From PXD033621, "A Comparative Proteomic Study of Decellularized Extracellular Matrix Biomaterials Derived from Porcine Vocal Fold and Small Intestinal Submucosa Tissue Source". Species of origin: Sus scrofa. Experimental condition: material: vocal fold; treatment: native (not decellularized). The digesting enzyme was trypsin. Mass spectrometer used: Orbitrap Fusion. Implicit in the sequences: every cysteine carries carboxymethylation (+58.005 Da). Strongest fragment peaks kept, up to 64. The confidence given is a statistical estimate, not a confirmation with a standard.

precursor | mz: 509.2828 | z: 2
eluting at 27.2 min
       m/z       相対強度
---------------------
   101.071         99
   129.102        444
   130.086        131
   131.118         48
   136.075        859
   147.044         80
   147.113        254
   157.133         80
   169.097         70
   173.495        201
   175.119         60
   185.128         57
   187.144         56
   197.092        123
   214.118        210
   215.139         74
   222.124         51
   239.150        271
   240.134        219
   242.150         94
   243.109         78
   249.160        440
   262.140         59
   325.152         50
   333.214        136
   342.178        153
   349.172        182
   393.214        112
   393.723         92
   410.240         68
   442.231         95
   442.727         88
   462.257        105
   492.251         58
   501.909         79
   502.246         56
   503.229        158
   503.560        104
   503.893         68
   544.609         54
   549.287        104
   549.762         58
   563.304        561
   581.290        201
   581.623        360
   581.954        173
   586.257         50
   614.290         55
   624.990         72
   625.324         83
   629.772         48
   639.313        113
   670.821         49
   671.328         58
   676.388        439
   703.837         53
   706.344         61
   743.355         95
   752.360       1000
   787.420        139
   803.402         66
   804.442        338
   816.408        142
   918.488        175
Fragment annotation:
- 147.113: y1
- 262.140: y2
- 349.172: y3
- 462.257: y4
- 563.304: y5
- 676.388: y6
- 804.442: y7
- 918.488: y8
- 214.118: b2
- 342.178: b3
- 129.102: y1-H2O
- 130.086: y1-NH3
- 787.420: y7-NH3
- 393.723: y7-H2O(2+)
- 197.092: b2-NH3
- 325.152: b3-NH3
- 101.071: immonium Q
Putative peptide: VNQITLSDK
Assignment confidence: 99%
Modified residues: none
Chemical formula: C43H76N12O16
Mass error: +0.8 ppm
Explained intensity: 35%
Backbone bonds with an ion: 8 of 8
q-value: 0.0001
Residues whose order the peaks leave open: none